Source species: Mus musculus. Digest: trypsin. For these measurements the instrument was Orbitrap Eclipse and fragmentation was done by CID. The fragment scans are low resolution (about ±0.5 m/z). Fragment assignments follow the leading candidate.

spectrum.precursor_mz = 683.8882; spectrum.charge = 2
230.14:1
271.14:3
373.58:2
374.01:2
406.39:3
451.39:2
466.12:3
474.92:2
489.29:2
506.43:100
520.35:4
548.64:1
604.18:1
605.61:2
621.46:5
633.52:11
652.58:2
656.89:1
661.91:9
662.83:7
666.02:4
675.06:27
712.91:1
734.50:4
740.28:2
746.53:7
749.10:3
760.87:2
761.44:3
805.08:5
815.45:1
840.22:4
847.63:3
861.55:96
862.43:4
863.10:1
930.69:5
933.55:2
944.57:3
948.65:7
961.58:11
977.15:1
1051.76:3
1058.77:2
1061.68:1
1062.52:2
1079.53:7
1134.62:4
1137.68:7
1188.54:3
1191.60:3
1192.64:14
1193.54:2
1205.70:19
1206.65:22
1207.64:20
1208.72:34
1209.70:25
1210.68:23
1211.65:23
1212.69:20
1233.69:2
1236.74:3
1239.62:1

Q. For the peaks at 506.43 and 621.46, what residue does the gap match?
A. They sit 115.03 apart, and that matches aspartate (D) (residue mass 115.03).

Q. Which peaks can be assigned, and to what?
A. y4 (506.43); y5 +D (621.46); y6 +I (734.50); y7 +I (847.63); y8 +N (961.58); b1 +(tmtpro)-T (406.39); b2 +N (520.35); b3 +I (633.52); b4 +I (746.53); b5 +D (861.55); b6 +S (948.65); b7 +M (1079.53); b8 +L (1192.64); y2-NH3 (271.14); y8-NH3 (944.57); b6-H2O (930.69); b7-NH3 (1062.52); a3 (605.61); precursor-H2O++ (675.06); b5 13C (862.43); b8 13C (1193.54)

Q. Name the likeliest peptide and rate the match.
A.
#1 (tmtpro)-TNIIDSMLR	near certain

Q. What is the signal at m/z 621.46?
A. The peak at m/z 621.46 is y5: the last 5 residues (DSMLR), charge 1+.